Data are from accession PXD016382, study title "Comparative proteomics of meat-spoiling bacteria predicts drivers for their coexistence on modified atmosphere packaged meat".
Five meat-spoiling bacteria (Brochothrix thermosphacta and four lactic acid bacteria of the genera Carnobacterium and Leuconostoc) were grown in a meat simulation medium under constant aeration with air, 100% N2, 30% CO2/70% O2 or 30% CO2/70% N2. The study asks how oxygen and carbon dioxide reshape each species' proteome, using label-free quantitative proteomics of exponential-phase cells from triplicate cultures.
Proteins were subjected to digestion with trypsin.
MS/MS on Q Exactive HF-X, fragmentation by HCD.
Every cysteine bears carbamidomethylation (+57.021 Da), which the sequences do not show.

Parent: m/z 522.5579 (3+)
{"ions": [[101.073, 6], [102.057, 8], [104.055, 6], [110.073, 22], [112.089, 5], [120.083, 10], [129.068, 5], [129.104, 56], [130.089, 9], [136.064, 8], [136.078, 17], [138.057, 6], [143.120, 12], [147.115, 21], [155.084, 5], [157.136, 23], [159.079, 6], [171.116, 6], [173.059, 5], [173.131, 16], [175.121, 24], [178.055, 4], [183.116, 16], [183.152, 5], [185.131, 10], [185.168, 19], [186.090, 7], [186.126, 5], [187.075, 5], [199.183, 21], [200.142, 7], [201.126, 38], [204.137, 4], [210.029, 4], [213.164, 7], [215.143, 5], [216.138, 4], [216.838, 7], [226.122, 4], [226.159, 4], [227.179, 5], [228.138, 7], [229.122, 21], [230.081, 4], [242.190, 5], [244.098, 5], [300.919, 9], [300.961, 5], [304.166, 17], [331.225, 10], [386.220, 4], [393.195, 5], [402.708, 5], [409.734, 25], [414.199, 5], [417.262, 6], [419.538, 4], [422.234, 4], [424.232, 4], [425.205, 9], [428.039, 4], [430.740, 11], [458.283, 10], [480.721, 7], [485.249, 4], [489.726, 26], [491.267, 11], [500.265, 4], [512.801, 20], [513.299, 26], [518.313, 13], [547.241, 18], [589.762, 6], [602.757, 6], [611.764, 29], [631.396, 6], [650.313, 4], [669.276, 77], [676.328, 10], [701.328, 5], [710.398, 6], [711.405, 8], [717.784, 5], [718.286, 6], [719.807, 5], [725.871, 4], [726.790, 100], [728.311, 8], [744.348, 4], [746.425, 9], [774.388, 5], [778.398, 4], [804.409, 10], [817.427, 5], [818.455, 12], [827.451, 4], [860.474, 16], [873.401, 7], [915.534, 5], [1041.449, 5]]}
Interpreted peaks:
175.121	y_1
331.225	y_2
425.205	y_6^2+
489.726	y_7^2+
547.241	y_8^2+
611.764	y_9^2+
669.276	y_10^2+
726.790	y_11^2+
229.122	b_2
701.328	y_5-17
480.721	y_7-18^2+
602.757	y_9-18^2+
717.784	y_11-18^2+
201.126	a_2
102.057	E immonium
104.055	M immonium
112.089	R-17 immonium
718.286	y_11-18^2+ M+1
Rank 1: LDDEDEMEEERR
Probability correct: 99%
Lower-ranked matches: none close
Modifications: none; Calculated mass: 1564.6311 Da; Precursor error: +13.2 ppm; Share of listed intensity explained: 35%; Bonds covered: 8 of 11; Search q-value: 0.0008; Source protein: ATP-dependent DNA helicase (pcrA, A0A2X0S2N2); Taxon: Brochothrix thermosphacta; Measured neutral mass: 1564.652 Da; Termini: one end was not made by the enzyme; Order taken from the database: M7-E10